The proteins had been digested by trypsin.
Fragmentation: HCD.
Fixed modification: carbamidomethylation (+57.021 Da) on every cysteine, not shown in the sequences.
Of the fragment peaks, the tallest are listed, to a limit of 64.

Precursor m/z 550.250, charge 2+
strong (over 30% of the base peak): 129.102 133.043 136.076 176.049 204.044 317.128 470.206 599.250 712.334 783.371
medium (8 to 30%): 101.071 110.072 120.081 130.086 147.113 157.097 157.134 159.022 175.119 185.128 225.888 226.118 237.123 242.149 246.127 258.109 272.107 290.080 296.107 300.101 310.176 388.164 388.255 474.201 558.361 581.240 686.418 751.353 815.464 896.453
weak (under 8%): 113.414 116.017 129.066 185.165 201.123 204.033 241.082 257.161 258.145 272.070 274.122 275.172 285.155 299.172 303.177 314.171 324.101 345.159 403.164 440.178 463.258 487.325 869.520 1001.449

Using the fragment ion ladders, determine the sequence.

Taking the precursor at m/z 550.250 with its charge of 2+, we get a neutral mass of 1098.485 Da.

y series, read from the C-terminus, starting from water plus a proton (19.018):
y1 147.113: +128.095 = K
y2 310.176: +163.063 = Y
y3 470.206: +160.030 = C(+57.02)
y4 599.250: +129.044 = E
y5 712.334: +113.084 = L/I
y6 783.371: +71.037 = A
y7 896.453: +113.082 = L/I
Mass difference, last y ion to MH+: 203.04 = C(+57.02) with the terminal +43.01

b series, read from the N-terminus, beginning at a proton (1.007):
b1 204.044: +203.037 = C(+57.02) with the terminal +43.01
b2 317.128: +113.084 = L/I
b3 388.164: +71.036 = A

The assignment is (+43.01)-CIAIECYK, and calculation gives its mass as 1098.484 Da. The ladders do not distinguish L from I.

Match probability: 90%
Peaks accounted for: 147.113 -> y1, 310.176 -> y2, 470.206 -> y3, 599.250 -> y4, 712.334 -> y5, 783.371 -> y6, 896.453 -> y7, 204.044 -> b1, 317.128 -> b2, 388.164 -> b3, 129.102 -> y1-H2O, 130.086 -> y1-NH3, 581.240 -> y4-H2O, 176.049 -> a1, 157.134 -> internal-IA-CO, 185.128 -> internal-IA, 272.070 -> internal-EC-H2O, 290.080 -> internal-EC, 296.107 -> internal-CY-CO, 314.171 -> internal-AIE, 324.101 -> internal-CY, 403.164 -> internal-IEC, 474.201 -> internal-AIEC, 133.043 -> imm. C(cam), 136.076 -> imm. Y